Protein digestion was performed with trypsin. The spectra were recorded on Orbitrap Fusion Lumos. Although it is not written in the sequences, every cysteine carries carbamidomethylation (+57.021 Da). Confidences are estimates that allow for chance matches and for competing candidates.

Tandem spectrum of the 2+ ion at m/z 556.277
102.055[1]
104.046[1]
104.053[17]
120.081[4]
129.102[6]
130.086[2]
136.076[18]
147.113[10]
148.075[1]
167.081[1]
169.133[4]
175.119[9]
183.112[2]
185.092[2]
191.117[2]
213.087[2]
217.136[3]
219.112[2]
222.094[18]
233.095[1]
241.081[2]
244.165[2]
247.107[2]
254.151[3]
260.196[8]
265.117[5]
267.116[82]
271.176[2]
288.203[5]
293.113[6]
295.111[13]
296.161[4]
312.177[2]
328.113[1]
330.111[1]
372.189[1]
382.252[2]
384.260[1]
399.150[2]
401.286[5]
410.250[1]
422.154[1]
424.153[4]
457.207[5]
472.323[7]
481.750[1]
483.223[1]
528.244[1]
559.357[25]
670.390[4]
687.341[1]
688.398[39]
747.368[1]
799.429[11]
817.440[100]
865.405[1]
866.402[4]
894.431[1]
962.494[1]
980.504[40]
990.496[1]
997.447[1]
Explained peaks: 175.119 (y1) | 288.203 (y2) | 401.286 (y3) | 472.323 (y4) | 559.357 (y5) | 688.398 (y6) | 817.440 (y7) | 980.504 (y8) | 295.111 (b2) | 424.153 (b3) | 271.176 (y2-NH3) | 384.260 (y3-NH3) | 670.390 (y6-H2O) | 799.429 (y7-H2O) | 962.494 (y8-H2O) | 481.750 (y8-H2O^2) | 267.116 (a2) | 265.117 (int(YE-CO)) | 293.113 (int(YE)) | 422.154 (int(YEE)) | 102.055 (imm E) | 104.053 (imm M) | 136.076 (imm Y)
Proposed sequence: MYEESALLR - 0.99
Calculated monoisotopic mass: 1110.5379 Da
Matched intensity: 78%
Backbone bonds with an ion: 8 of 8
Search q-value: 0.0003